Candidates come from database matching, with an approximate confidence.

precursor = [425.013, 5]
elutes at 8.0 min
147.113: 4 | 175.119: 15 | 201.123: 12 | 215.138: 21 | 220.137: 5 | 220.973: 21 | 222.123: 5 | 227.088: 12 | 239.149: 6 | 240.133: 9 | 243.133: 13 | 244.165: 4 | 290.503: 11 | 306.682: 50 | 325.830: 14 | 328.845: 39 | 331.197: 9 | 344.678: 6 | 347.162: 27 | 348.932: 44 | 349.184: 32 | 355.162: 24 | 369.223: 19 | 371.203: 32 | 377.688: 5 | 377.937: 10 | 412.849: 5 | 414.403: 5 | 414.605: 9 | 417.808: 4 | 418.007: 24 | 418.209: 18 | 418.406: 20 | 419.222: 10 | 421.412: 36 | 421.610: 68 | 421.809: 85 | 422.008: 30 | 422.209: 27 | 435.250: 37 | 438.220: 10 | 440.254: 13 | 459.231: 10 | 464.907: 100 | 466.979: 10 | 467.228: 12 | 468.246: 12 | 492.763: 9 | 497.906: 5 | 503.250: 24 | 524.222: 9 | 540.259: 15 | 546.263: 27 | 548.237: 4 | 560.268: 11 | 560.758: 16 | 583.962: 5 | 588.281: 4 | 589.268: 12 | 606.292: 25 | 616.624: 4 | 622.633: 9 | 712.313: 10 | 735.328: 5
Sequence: QKDLEDHRDDKESRPPR, very strong, 99%
PTMs: none | Chemical formula: C86H141N31O32 | Bond coverage: 11 of 16 | Protein: Histone-lysine N-methyltransferase EZH2 (EZH2, Q15910) | Residues: 200-216 | Measured neutral mass: 2120.029 Da | Residues the ladder does not order: Q1-D3, R8-D9, S13-R14
Peak identities:
ion	m/z
y1	175.119
y3	369.223
y5++	306.682
y6++	371.203
y7++	435.250
y7+++	290.503
y8++	492.763
y8+++	328.845
y10+++	419.222
y11+++	464.907
y12+++	503.250
y13+++	546.263
y14+++	583.962
b2-H2O	239.149
b2-NH3	240.133
b3-NH3	355.162
b4-NH3	468.246
b6-NH3	712.313
b9-NH3++	560.758
prec-H2O^5	421.412
prec-NH3^5	421.610
internal LE-CO	215.138
internal LE	243.133
internal DHRD	524.222
prec-NH3^5 isotope	421.809
prec-NH3^5 2nd isotope	422.008
prec-NH3^5 3rd isotope	422.209

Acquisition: Sampled organism(s): Homo sapiens. Experimental condition: method: label-free. Cleavage enzyme: trypsin. The fragmentation method was HCD.